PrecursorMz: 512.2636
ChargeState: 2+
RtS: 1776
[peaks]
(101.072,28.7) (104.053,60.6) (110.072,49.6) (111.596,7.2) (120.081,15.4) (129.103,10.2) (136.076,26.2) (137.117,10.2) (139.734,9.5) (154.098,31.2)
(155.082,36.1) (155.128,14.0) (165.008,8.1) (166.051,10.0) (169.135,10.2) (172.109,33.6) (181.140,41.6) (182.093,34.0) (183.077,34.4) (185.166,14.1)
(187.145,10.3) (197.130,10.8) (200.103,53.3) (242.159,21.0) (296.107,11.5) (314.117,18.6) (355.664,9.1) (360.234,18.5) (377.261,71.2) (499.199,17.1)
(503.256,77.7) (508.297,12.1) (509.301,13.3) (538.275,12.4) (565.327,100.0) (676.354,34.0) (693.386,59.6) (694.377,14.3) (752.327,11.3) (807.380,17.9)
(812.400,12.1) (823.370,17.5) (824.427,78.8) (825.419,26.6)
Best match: QAMQGMPVR[+6.0201]
Posterior probability: 0.99
Calculated monoisotopic mass: 1022.5097 Da | Mass error: +2.9 ppm | Explained intensity: 67% | Taxon: Homo sapiens | Precursor neutral mass: 1022.513 Da | Order not shown by the fragments: Q1-A2, P7-V8
Peak identities:
y1: 181.140
y3: 377.261
y4: 508.297
y5: 565.327
y6: 693.386
y7: 824.427
b2: 200.103
y3-NH3: 360.234
y6-NH3: 676.354
y7-NH3: 807.380
b2-H2O: 182.093
b2-NH3: 183.077
b3-NH3: 314.117
b5-NH3: 499.199
a1: 101.072
a2: 172.109
precursor-H2O²⁺: 503.256
internal PV-CO: 169.135
internal PV: 197.130
Imm-M: 104.053

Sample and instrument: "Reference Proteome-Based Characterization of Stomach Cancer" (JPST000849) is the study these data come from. The specimen is from Homo sapiens. The sample: strain: MKN-74; material: cells; health: stomach cancer; fraction: fraction 7. The protein sample was treated with trypsin for digestion. Mass spectrometer Q Exactive, fragmentation HCD.